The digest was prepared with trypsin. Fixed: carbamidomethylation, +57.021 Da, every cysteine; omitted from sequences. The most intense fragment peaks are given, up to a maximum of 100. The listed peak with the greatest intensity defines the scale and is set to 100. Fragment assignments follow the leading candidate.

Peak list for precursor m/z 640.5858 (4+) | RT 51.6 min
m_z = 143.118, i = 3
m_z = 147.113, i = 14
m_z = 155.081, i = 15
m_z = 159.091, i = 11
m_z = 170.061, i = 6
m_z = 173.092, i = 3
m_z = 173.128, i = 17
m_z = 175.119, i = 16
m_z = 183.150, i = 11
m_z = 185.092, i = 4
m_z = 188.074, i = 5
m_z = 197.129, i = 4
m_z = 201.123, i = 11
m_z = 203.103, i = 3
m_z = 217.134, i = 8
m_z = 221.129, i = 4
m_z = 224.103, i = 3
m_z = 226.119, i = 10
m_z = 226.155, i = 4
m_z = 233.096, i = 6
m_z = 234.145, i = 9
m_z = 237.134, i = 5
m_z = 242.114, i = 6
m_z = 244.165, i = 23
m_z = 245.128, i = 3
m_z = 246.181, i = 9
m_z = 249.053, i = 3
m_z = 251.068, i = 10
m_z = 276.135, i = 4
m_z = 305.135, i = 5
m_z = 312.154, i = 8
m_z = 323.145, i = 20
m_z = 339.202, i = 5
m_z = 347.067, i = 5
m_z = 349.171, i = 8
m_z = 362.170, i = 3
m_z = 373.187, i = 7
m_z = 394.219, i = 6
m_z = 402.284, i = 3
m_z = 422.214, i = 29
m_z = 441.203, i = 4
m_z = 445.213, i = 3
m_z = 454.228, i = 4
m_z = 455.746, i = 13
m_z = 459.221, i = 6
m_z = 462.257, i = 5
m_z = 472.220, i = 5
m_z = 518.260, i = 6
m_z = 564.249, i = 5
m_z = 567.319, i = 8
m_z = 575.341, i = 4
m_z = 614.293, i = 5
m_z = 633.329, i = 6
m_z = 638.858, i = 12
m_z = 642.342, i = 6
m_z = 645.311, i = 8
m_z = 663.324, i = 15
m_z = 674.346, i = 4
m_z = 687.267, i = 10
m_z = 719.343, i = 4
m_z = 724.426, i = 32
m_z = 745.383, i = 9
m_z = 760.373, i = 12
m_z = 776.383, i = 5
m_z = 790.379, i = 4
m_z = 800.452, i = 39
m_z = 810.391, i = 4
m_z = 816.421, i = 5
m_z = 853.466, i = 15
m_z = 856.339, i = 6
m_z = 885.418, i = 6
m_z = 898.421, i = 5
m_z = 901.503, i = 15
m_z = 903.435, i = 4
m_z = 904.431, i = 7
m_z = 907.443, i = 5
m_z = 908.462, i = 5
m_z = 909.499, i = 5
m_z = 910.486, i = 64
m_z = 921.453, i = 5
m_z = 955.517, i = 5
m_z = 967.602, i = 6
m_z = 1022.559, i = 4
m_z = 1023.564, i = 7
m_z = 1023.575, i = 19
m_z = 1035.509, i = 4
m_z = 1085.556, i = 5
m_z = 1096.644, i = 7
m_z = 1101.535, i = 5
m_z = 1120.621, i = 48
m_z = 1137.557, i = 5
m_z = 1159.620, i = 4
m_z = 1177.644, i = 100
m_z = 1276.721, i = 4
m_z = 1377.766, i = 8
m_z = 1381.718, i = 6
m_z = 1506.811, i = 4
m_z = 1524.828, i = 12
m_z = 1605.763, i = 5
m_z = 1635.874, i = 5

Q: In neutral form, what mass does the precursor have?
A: Applying (m/z − 1.00728) × 4 yields 2558.314 Da.

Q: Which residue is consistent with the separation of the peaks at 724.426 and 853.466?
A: The gap equals 129.040 and corresponds to glutamate (E), which has a residue mass of 129.043.

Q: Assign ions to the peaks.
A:
m/z 155.081: int. PG
m/z 173.128: int. TV-CO
m/z 175.119: y1+
m/z 185.092: int. SP
m/z 197.129: int. VP
m/z 201.123: int. TV
m/z 217.134: int. PF-CO
m/z 224.103: int. PGS-H2O
m/z 237.134: int. HV
m/z 242.114: int. PGS
m/z 245.128: int. PF
m/z 276.135: int. FQ
m/z 305.135: b3-H2O+
m/z 323.145: b3+
m/z 373.187: int. PFQ
m/z 394.219: a4+
m/z 402.284: y3+
m/z 422.214: b4+
m/z 445.213: b9-H2O++
m/z 454.228: b9++
m/z 455.746: y9++
m/z 518.260: b10++
m/z 614.293: int. PGSPFQ
m/z 638.858: y13++
m/z 645.311: b7-H2O+
m/z 663.324: b7+
m/z 724.426: y7+
m/z 760.373: b8+
m/z 816.421: b16-H2O++
m/z 853.466: y8+
m/z 907.443: b9+
m/z 910.486: y9+
m/z 1023.575: y10+
m/z 1035.509: b10+
m/z 1120.621: y11+
m/z 1159.620: y12-H2O+
m/z 1177.644: y12+
m/z 1276.721: y13+
m/z 1377.766: y14+
m/z 1506.811: y15-H2O+
m/z 1524.828: y15+
m/z 1635.874: y16-NH3+

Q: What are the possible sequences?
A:
* GQHVPGSPFQFTVGPLGEGGAHKVR 99%

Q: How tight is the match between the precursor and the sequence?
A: The calculated m/z equals 640.5858; accordingly, the error equals -0.1 ppm.

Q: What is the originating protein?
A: Filamin-A (FLNA, P21333), residues 2218 to 2242; number of other genes with the same peptide: 1.